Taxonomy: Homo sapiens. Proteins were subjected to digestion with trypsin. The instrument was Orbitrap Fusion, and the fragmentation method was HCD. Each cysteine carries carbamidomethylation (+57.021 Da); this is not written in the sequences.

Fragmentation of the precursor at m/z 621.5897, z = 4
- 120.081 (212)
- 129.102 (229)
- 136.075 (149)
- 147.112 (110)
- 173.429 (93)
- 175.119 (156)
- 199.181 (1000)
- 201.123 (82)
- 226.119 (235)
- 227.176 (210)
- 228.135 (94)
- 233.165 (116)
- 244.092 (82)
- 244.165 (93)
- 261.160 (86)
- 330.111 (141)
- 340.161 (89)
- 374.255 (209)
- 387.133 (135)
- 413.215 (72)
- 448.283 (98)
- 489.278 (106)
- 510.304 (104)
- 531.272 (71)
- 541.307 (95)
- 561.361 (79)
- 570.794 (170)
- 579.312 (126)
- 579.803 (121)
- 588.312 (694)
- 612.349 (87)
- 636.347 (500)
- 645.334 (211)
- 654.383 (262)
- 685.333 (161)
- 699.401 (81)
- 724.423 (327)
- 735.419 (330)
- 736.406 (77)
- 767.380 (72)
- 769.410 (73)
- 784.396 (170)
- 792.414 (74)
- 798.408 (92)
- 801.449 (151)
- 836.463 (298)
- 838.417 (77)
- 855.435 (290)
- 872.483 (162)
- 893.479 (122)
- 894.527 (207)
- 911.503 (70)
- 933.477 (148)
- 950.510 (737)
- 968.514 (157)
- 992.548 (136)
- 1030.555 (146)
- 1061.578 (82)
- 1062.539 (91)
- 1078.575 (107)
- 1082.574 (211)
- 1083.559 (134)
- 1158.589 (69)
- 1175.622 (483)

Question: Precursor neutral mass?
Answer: 2482.330 Da, from (m/z − 1.00728) × 4.

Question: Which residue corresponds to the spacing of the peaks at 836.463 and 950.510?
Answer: gap=114.047; residue=asparagine (N); residue mass=114.043

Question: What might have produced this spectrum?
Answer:
1. LIGDAAKNQVALNPQNTVFDAKR (prob. 99%)

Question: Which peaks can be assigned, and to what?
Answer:
* 175.119 = y1 +R
* 374.255 = y3 +AK
* 489.278 = y4 +D
* 636.347 = y5 +F
* 735.419 = y6 +V
* 836.463 = y7 +T
* 950.510 = y8 +N
* 1078.575 = y9 +Q
* 1175.622 = y10 +P
* 588.312 = y10^2+
* 645.334 = y11^2+ +N
* 227.176 = b2 +LI
* 541.307 = b6
* 911.503 = b9 +KNQ
* 933.477 = y8-NH3
* 531.272 = y9-NH3^2+
* 1158.589 = y10-NH3
* 579.312 = y10-H2O^2+
* 579.803 = y10-NH3^2+
* 893.479 = b9-H2O
* 992.548 = b10-H2O
* 1082.574 = b21-NH3^2+
* 199.181 = a2
* 201.123 = TV internal
* 226.119 = PQ internal
* 228.135 = QV internal
* 244.092 = GDA internal
* 340.161 = NPQ internal
* 413.215 = NQVA internal
* 120.081 = F immonium

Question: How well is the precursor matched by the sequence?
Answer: The m/z should be 621.5896 in theory, so the error is +0.2 ppm.

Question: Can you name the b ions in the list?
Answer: b2, b6 and b9.